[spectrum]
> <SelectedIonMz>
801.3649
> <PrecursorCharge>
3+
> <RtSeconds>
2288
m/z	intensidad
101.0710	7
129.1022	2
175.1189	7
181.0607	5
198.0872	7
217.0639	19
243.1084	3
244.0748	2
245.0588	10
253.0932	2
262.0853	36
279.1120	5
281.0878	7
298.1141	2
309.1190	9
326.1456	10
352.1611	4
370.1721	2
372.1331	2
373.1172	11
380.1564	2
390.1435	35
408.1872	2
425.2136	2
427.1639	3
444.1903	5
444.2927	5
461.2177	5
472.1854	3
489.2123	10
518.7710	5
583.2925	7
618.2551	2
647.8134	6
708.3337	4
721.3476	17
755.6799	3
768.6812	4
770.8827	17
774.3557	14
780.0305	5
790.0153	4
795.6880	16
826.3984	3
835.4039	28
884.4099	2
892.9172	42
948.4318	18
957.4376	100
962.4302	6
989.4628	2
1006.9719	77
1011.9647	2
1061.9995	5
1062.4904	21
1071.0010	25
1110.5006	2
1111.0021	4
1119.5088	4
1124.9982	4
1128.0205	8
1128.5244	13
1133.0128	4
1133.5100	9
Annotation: 101.0710: imm(Q) | 175.1189: y1 | 198.0872: b2-CH4SO | 243.1084: int(NQ) | 244.0748: b2-H2O | 245.0588: b2-NH3 | 262.0853: b2 | 326.1456: b3-CH4SO | 372.1331: b3-H2O | 373.1172: b3-NH3 | 390.1435: b3 | 425.2136: b4-CH4SO | 444.2927: y4 | 461.2177: a4 | 472.1854: b4-NH3 | 489.2123: b4 | 518.7710: y8²⁺ | 583.2925: y9²⁺ | 618.2551: b5 | 647.8134: y10²⁺ | 721.3476: y11²⁺ | 770.8827: y12²⁺ | 780.0305: p-CH4SO³⁺ | 795.6880: p-NH3³⁺ | 826.3984: y13-H2O²⁺ | 835.4039: y13²⁺ | 884.4099: y14-NH3²⁺ | 892.9172: y14²⁺ | 948.4318: y15-H2O²⁺ | 957.4376: y15²⁺ | 1006.9719: y16²⁺ | 1061.9995: y17-H2O²⁺ | 1062.4904: y17-NH3²⁺ | 1071.0010: y17²⁺ | 1119.5088: y18-NH3²⁺ | 1128.0205: y18²⁺ | 1128.5244: y18²⁺+i
Peptide: M[Oxidation]NQVEDEVFEEFC[Carbamidomethyl]REIGVR
Assignment confidence: 99%
PTMs: oxidation on M1 and carbamidomethylation on C13; Chemical formula: C101H156N28O36S2; Error: +2.1 ppm; Intensity explained: 81%; Protein's organism: Homo sapiens; Observed mass: 2401.073 Da

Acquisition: The sample is from Homo sapiens. Digested with trypsin. Precursor fragmentation: HCD.